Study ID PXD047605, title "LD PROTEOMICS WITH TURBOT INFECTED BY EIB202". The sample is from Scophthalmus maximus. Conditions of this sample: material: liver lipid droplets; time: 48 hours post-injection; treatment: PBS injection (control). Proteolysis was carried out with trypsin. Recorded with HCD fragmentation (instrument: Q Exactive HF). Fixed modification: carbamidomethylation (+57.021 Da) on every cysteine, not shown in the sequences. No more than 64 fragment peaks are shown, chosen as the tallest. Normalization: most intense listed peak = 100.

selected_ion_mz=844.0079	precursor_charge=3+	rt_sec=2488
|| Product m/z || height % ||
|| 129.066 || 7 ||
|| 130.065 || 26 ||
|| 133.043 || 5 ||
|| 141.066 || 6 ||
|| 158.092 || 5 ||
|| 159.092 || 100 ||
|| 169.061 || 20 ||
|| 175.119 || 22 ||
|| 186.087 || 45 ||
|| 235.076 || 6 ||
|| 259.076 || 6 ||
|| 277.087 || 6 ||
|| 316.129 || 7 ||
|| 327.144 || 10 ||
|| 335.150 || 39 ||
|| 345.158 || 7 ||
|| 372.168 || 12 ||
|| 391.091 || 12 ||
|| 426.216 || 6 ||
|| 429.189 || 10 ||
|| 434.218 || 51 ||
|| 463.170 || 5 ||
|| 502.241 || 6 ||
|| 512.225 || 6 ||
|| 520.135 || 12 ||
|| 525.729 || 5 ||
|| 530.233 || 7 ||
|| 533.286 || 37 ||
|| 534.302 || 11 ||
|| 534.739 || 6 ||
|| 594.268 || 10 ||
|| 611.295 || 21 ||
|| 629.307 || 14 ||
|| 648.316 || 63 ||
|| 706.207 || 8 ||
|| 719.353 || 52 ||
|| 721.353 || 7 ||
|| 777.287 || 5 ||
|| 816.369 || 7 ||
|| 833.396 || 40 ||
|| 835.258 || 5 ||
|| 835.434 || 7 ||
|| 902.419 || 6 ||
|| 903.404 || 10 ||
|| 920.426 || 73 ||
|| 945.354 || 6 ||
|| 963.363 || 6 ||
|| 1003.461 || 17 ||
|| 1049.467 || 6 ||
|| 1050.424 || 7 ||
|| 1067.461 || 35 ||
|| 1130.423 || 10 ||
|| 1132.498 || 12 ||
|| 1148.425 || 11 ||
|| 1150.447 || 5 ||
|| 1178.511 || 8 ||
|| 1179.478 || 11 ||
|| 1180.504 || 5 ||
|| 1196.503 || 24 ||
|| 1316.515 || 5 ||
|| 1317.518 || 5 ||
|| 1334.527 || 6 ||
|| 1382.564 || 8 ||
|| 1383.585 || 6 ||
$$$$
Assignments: {"175.12": "y1", "335.15": "y2", "434.22": "y3", "533.29": "y4", "648.32": "y5", "719.35": "y6", "833.40": "y7", "920.43": "y8", "1067.46": "y9", "1196.50": "y10", "186.09": "b2", "372.17": "b3", "429.19": "b4", "530.23": "b5", "629.31": "b6", "1148.43": "b10", "816.37": "y7-NH3", "902.42": "y8-H2O", "903.40": "y8-NH3", "1003.46": "y9-CH4SO", "1050.42": "y9-NH3", "1132.50": "y10-CH4SO", "1179.48": "y10-NH3", "169.06": "b2-NH3", "512.23": "b5-H2O", "611.30": "b6-H2O", "1130.42": "b10-H2O", "1316.52": "b11-H2O", "158.09": "a2", "502.24": "a5", "235.08": "M(+15.99)S internal", "259.08": "EM(+15.99)-H2O internal", "277.09": "EM(+15.99) internal", "316.13": "EW internal", "327.14": "WGT-H2O internal", "345.16": "WGT internal", "391.09": "CDD internal", "520.14": "CDDE internal", "133.04": "C(cam) immonium", "159.09": "W immonium", "1317.52": "b11-H2O iso1"}
Best hit: GQWGTVCDDEWEM(+15.99)SNADVVCR - almost certain, 99%
PTMs: oxidation on M13 | Formula: C103H152N30O39S3 | Precursor mass error: +0.9 ppm | Explained intensity: 83% | Neutral mass: 2529.002 Da | Residues the ladder does not order: G1-Q2, C7-E10